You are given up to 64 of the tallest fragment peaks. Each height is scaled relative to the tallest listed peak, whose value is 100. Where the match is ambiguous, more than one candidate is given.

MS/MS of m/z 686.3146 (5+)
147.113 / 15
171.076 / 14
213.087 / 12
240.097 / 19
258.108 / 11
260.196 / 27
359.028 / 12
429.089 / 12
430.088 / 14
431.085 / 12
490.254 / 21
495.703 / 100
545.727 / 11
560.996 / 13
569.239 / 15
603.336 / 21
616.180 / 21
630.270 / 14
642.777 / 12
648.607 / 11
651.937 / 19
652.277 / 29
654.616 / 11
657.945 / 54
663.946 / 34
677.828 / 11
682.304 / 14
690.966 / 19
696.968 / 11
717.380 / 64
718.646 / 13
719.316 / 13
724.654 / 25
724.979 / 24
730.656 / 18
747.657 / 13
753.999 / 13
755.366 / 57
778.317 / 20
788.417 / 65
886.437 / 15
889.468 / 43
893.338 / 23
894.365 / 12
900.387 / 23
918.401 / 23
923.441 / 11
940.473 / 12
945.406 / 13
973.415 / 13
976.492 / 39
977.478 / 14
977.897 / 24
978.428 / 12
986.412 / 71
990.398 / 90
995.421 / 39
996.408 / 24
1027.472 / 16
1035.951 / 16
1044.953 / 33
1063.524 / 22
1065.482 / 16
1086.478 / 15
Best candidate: EQHQHSDLDSNQTHSSGTVTSSSSTANIDDLK via the M+1 peak, 90%
Modified residues: none; Calculated monoisotopic mass: 3425.5203 Da; Share of listed intensity explained: 40%; From protein: Cytoskeleton-associated protein 5 (CKAP5, Q14008); Location: 1990-2021; Species: Homo sapiens
Fragment assignments:
147.113 / 15 [y_1]
171.076 / 14 [unassigned]
213.087 / 12 [unassigned]
240.097 / 19 [b_2-H2O]
258.108 / 11 [b_2]
260.196 / 27 [y_2]
359.028 / 12 [unassigned]
429.089 / 12 [unassigned]
430.088 / 14 [unassigned]
431.085 / 12 [unassigned]
490.254 / 21 [y_4]
495.703 / 100 [unassigned]
545.727 / 11 [b_9++]
560.996 / 13 [unassigned]
569.239 / 15 [unassigned]
603.336 / 21 [y_5]
616.180 / 21 [unassigned]
630.270 / 14 [b_17+++]
642.777 / 12 [unassigned]
648.607 / 11 [unassigned]
651.937 / 19 [unassigned]
652.277 / 29 [unassigned]
654.616 / 11 [unassigned]
657.945 / 54 [unassigned]
663.946 / 34 [b_18+++]
677.828 / 11 [unassigned]
682.304 / 14 [unassigned]
690.966 / 19 [unassigned]
696.968 / 11 [b_19+++]
717.380 / 64 [y_6]
718.646 / 13 [unassigned]
719.316 / 13 [unassigned]
724.654 / 25 [unassigned]
724.979 / 24 [unassigned]
730.656 / 18 [b_20+++]
747.657 / 13 [unassigned]
753.999 / 13 [unassigned]
755.366 / 57 [unassigned]
778.317 / 20 [unassigned]
788.417 / 65 [y_7]
886.437 / 15 [unassigned]
889.468 / 43 [y_8]
893.338 / 23 [unassigned]
894.365 / 12 [unassigned]
900.387 / 23 [unassigned]
918.401 / 23 [unassigned]
923.441 / 11 [unassigned]
940.473 / 12 [unassigned]
945.406 / 13 [unassigned]
973.415 / 13 [unassigned]
976.492 / 39 [y_9]
977.478 / 14 [unassigned]
977.897 / 24 [unassigned]
978.428 / 12 [unassigned]
986.412 / 71 [b_18-H2O++]
990.398 / 90 [unassigned]
995.421 / 39 [b_18++]
996.408 / 24 [unassigned]
1027.472 / 16 [unassigned]
1035.951 / 16 [b_19-H2O++]
1044.953 / 33 [b_19++]
1063.524 / 22 [y_10]
1065.482 / 16 [unassigned]
1086.478 / 15 [b_20-H2O++]

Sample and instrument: Organism(s): Homo sapiens. Proteolytic enzyme: trypsin. Which fragmentation method? HCD.